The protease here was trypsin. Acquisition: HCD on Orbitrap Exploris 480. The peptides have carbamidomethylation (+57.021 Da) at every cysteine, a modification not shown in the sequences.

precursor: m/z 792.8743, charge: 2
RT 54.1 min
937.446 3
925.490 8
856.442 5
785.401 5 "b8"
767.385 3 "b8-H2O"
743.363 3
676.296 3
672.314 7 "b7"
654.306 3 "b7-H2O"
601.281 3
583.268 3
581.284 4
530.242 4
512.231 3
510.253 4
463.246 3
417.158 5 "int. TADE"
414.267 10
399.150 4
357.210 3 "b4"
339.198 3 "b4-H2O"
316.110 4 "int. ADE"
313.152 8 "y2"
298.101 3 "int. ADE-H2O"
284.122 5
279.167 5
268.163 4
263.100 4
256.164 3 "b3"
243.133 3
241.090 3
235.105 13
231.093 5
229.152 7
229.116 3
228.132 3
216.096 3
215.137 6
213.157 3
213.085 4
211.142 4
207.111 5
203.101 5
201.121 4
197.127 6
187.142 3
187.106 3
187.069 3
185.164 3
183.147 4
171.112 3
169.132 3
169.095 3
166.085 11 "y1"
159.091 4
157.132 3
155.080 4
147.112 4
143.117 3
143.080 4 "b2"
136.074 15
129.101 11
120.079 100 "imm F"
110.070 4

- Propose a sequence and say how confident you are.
  AALTADEIATEADFF - very strong